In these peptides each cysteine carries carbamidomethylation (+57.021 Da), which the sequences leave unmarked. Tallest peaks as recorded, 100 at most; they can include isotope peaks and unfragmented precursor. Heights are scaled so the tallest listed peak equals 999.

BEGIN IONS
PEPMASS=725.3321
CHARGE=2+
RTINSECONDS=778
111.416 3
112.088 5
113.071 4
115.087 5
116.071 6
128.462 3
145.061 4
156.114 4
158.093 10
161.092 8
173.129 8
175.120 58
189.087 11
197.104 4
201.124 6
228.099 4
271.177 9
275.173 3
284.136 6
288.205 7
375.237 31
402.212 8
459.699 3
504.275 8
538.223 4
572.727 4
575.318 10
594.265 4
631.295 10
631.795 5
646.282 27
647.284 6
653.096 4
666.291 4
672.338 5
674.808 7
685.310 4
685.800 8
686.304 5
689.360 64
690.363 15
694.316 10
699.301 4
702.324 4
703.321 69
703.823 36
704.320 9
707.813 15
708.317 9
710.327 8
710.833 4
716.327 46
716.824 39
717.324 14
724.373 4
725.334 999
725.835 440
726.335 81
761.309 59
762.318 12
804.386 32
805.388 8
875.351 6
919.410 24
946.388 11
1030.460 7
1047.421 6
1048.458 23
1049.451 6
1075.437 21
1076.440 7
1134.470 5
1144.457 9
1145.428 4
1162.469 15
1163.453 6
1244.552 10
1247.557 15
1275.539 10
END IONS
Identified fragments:
175.120: y1 +R
288.205: y2 +I
375.237: y3 +S
504.275: y4 +E
575.318: y5 +A
689.360: y6 +N
804.386: y7 +D
919.410: y8 +D
1048.458: y9 +E
631.295: y11++ +GR
674.808: y12++ +S
189.087: b2 +TS
402.212: b4 +GR
646.282: b6 +ED
761.309: b7 +D
875.351: b8 +N
946.388: b9 +A
1075.437: b10 +E
538.223: b10++
1162.469: b11 +S
1275.539: b12 +I
158.093: y1-NH3
271.177: y2-NH3
672.338: y6-NH3
1030.460: y9-H2O
594.265: y10-NH3++
1244.552: y11-NH3
666.291: y12-NH3++
228.099: b3-H2O
1144.457: b11-H2O
1145.428: b11-NH3
572.727: b11-H2O++
161.092: a2
1134.470: a11
1247.557: a12
716.327: precursor-H2O++
725.334: precursor++
145.061: int SG
173.129: int SI-CO
201.124: int SI
112.088: immonium R-NH3
631.795: y11++ isotope
647.284: b6 isotope
690.363: y6 isotope
716.824: precursor-H2O++ isotope
717.324: precursor-H2O++ 2nd isotope
725.835: precursor++ isotope
726.335: precursor++ 2nd isotope
762.318: b7 isotope
805.388: y7 isotope
1076.440: b10 isotope
Putative peptide: TSGREDDNAESIR
Est. probability: 99%
PTMs: none
Monoisotopic mass: 1448.6492 Da
Precursor mass error: +0.3 ppm
Intensity explained: 90%
Source protein: Uridylate kinase (FUG_LOCUS425948, A0A679NCY0)
Taxon: Gibberella zeae
Neutral mass: 1448.650 Da

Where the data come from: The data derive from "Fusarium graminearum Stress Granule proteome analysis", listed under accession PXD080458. The origin of the sample is Fusarium graminearum. Conditions of this sample: extract: stress granule-enriched fraction. Enzyme used for proteolysis: trypsin. The measurements were made on Q Exactive.